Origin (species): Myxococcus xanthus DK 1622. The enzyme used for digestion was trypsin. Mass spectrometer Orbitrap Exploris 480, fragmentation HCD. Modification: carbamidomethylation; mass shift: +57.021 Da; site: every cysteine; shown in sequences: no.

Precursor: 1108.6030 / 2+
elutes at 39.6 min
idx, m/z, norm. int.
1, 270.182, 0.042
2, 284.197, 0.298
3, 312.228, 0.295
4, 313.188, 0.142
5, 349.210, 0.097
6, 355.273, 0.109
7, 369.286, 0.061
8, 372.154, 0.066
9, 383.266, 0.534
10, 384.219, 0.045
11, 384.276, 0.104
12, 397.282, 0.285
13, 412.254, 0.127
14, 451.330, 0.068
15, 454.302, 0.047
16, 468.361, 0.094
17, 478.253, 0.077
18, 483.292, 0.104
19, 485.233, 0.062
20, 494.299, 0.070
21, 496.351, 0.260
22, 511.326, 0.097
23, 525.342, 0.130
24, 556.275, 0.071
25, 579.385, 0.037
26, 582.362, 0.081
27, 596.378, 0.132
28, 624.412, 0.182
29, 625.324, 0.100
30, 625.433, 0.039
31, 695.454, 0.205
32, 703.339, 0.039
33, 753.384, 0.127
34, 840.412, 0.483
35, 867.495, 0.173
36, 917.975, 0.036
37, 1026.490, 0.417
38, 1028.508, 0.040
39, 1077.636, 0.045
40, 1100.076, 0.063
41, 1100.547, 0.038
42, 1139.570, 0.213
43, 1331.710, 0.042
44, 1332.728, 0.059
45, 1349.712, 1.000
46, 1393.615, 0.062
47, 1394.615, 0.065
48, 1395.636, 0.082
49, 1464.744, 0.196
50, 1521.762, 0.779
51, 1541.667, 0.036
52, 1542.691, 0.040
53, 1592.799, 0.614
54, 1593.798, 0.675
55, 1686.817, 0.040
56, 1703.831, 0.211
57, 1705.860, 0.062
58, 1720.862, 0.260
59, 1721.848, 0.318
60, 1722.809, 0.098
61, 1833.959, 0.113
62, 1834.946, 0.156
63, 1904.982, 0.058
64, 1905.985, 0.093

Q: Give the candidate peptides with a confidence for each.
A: VLVALQAGDPLLWSQFETTK (confidence 0.99)

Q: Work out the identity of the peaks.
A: 284.20 (LVA internal), 312.23 (b3+), 313.19 (ALQ internal), 349.21 (y3+), 355.27 (a4+), 372.15 (QAGD internal), 383.27 (b4+), 397.28 (LVAL internal), 412.25 (VALQ internal), 478.25 (y4+), 496.35 (b5+), 624.41 (b6+), 625.32 (y5+), 695.45 (b7+), 753.38 (y6+), 840.41 (y7+), 867.50 (b9+), 1026.49 (y8+), 1077.64 (b11+), 1139.57 (y9+), 1331.71 (y11-H2O+), 1349.71 (y11+), 1464.74 (y12+), 1521.76 (y13+), 1592.80 (y14+), 1593.80 (y14+ isotope), 1703.83 (y15-NH3+), 1720.86 (y15+), 1833.96 (y16+), 1904.98 (y17+), 1905.99 (y17+ isotope)